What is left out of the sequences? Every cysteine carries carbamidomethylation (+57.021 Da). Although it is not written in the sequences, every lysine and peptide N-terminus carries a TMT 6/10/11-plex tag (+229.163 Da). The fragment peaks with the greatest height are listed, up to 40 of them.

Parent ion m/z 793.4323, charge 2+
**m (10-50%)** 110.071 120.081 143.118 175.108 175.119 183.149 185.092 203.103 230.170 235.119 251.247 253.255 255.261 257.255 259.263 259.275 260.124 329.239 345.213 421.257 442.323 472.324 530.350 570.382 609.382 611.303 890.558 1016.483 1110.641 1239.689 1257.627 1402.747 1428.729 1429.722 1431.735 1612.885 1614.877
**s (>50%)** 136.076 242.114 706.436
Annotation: 175.12 (y1), 421.26 (y3), 1016.48 (y8), 1257.63 (y10), 329.24 (b1), 442.32 (b2), 570.38 (b3), 120.08 (F immonium), 136.08 (Y immonium), 230.17 (intact tag)
Peptide matches: {"VLQPYGYDVFR": "secure, 99%"}
Precursor error: -0.2 ppm
Matched intensity: 25%
Bond coverage: 5 of 10
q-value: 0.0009
Precursor neutral mass: 1584.850 Da
Stretches of unproven order: P4-D8, V9-F10

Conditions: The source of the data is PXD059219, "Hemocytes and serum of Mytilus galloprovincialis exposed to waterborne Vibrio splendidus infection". The biological material was derived from Mytilus galloprovincialis. Protease: trypsin. The peptides were measured on LTQ Orbitrap Elite.